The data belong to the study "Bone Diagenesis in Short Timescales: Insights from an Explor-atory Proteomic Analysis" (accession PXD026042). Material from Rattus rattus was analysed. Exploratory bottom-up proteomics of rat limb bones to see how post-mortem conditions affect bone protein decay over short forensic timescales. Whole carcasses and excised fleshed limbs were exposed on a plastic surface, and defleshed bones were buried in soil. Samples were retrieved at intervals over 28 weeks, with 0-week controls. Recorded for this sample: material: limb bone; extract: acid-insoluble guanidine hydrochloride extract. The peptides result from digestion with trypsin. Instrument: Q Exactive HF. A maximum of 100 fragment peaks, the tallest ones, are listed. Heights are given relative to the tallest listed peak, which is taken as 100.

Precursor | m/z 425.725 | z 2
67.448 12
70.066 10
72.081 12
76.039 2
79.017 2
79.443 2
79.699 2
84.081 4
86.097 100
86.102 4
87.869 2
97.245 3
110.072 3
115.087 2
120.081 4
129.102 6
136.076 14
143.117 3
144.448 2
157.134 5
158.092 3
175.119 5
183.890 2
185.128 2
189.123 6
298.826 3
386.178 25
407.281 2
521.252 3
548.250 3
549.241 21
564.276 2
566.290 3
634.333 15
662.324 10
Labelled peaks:
76.039,y1
86.097,immonium L/I
136.076,immonium Y
189.123,y2
386.178,b3
549.241,b4
634.333,a5
662.324,b5
Call: RNDYLLG (favoured, 80%) / other (outside chance, 20%)